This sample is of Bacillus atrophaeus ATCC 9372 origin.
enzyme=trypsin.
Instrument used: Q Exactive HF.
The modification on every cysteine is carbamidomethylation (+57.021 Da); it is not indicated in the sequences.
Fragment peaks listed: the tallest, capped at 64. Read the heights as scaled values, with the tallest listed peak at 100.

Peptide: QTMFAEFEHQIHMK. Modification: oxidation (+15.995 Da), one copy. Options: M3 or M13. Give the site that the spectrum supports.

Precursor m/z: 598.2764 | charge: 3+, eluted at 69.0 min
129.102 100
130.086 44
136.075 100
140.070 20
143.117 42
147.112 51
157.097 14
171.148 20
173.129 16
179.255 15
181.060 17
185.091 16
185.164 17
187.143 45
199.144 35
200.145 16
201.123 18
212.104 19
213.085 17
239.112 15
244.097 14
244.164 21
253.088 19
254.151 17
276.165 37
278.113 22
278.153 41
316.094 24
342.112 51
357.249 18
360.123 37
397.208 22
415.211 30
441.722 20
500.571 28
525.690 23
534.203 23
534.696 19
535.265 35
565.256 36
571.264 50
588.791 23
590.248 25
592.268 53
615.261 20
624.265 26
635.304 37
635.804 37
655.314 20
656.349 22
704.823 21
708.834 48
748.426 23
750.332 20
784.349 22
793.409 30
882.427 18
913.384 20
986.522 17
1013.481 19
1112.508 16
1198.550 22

It is on M3, making the peptide QTM(ox)FAEFEHQIHMK. Ion evidence (y2 at 278.153, y10++ at 635.304 and y11++ at 708.834) fits M3, not M13.

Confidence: 99%
Assignments: y1 (147.112) | y2 (278.153) | y3 (415.211) | y5 (656.349) | y6 (793.409) | y6++ (397.208) | y8++ (535.265) | y9 (1198.550) | y10++ (635.304) | y11++ (708.834) | y1-H2O (129.102) | y1-NH3 (130.086) | b2-H2O (212.104) | b2-NH3 (213.085) | b3-NH3 (360.123) | b10-H2O++ (624.265) | precursor-H2O+++ (592.268) | y10++ isotope (635.804)